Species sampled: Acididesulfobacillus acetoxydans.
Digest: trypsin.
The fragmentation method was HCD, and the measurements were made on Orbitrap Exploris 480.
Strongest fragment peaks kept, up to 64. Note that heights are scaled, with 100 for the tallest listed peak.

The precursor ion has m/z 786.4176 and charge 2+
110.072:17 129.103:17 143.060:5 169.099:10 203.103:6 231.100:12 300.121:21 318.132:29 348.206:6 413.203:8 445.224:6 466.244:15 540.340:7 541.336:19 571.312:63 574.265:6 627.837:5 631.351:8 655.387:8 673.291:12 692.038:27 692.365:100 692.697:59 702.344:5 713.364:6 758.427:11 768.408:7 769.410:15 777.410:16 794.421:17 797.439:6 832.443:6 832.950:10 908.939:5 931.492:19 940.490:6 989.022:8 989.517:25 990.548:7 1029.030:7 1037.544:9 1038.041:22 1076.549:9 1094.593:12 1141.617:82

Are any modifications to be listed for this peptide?
No, nothing to report.

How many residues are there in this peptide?
Length: 13 residues.

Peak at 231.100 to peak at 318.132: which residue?
The observed gap, 87.032, agrees with the residue mass of serine (S), 87.032.

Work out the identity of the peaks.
[(631.351, "y5"), (794.421, "y6"), (466.244, "y7²⁺"), (1141.617, "y9"), (571.312, "y9²⁺"), (231.100, "b2"), (318.132, "b3"), (300.121, "b3-H2O"), (413.203, "b4-H2O"), (203.103, "a2"), (777.410, "precursor-H2O²⁺"), (348.206, "int PLH"), (110.072, "imm H")]

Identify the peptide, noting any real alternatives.
TESIPLHYQLTNR
Match confidence: high
Alternatives: nothing close

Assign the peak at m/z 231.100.
m/z 231.100, ion b2, the first 2 residues (TE), charge 1+.

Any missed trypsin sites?
No missed cleavages.

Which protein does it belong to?
GntR bacterial regulatory protein HTH signature (DEACI_0056, A0A8S0X771), residues 5 to 17.

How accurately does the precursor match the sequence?
Calc. m/z 786.4125, error +6.5 ppm.